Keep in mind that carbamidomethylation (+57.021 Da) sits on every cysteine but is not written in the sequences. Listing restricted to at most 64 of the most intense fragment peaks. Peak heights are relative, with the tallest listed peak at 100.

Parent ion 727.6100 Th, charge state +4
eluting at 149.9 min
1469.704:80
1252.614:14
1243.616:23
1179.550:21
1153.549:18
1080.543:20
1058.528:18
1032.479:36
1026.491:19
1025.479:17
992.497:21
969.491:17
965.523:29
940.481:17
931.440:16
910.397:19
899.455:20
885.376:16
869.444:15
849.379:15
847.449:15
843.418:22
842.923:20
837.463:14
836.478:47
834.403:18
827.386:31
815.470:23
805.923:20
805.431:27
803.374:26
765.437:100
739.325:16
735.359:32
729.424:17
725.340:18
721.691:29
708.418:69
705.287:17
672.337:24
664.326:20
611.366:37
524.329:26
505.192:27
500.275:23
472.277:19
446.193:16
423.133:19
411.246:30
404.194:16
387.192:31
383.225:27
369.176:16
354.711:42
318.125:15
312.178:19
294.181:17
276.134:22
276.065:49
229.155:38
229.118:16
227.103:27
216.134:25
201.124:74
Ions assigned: y2+ +HR 312.178; y3+ +V 411.246; y4+ +I 524.329; y5+ +S 611.366; y6+ +P 708.418; y6++ 354.711; y7+ +G 765.437; y7++ 383.225; y8+ +A 836.478; y9+ +E 965.523; y10+ +D 1080.543; y11+ +Y 1243.616; y13+ +PE 1469.704; y13++ 735.359; y15++ +SK 842.923; y16++ +I 899.455; y17++ +W 992.497; y24+++ 940.481; b2+ +SL 201.124; b6+ 664.326; y15-NH3++ 834.403; int(SK) 216.134; int(PE) 227.103; int(FQ) 276.134; int(MW) 318.125; int(FQQ) 404.194; int(PEYD) 505.192; y15++ isotope 843.418
Interpretation: SLSTFQQMWISKPEYDEAGPSIVHR via the M+1 peak (highly likely)
Modified residues: none
Chemical formula: C130H196N34O40S
Theoretical neutral mass: 2905.4069 Da
Intensity explained: 55%
Source protein: Actin, gamma-enteric smooth muscle (ACTG2, P63267)
Position in protein: 349-373
Species: Homo sapiens
Measured neutral mass: 2906.411 Da (M+1 peak)
Stretches of unproven order: S3-Q6, Q7-M8, S11-K12, P13-E14, H24-R25

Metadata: The sample was sourced from Homo sapiens. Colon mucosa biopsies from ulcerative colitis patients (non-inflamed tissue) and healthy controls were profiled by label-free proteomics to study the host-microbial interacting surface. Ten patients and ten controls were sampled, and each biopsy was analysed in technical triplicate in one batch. Recorded for this sample: material: colon mucosa biopsy (sigmoid); clinical group: ulcerative colitis (non-inflamed tissue); method: nanoLC C18, Q Exactive Plus, positive DDA, label-free. Spectra were acquired by HCD fragmentation.